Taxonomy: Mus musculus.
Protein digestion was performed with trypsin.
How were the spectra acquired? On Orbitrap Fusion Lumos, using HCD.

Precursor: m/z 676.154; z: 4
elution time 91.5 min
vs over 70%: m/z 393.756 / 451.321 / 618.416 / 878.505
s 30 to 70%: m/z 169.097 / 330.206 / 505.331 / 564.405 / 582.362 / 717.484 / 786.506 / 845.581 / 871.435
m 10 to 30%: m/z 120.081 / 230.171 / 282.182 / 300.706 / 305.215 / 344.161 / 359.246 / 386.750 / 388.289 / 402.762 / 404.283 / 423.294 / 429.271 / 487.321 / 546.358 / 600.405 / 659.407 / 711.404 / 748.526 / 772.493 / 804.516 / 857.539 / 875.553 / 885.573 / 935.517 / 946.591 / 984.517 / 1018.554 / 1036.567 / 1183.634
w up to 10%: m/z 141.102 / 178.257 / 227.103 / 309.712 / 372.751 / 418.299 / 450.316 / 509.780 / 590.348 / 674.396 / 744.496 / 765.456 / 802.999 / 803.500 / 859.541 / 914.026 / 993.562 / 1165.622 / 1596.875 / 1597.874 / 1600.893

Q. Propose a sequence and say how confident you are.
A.
1) [TMTpro]-VTLVSAAPEK[TMTpro]LIC[Carbamidomethyl]EMK[TMTpro] [99%]

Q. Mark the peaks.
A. 618.416 b_3, 451.321 y_1, 878.505 y_9++, 871.435 y_4, 786.506 b_5-H2O, 717.484 b_4, 505.331 b_2, 169.097 internal AP, 582.362 y_2, 946.591 b_7, 772.493 internal PEK[TMTpro]L, 659.407 internal PEK[TMTpro], 305.215 cleaved tag, 404.283 b_1, 711.404 y_3, 804.516 b_5, 875.553 b_6, 885.573 internal PEK[TMTpro]LI, 857.539 b_6-H2O, 984.517 y_5, 600.405 b_3-H2O, 487.321 b_2-H2O, 765.456 y_7++, 859.541 b_11++, 227.103 internal PE, 914.026 y_10++, 803.500 b_10++ isotope, 802.999 b_10++, 141.102 internal AP-CO
Probably co-isolated: [TMTpro]-IQEPYTFPAILK[TMTpro] (3+), giving 546.358 b_2, 564.405 y_2, 748.526 y_4, 845.581 y_5, 935.517 b_5, 1036.567 b_6, 1183.634 b_7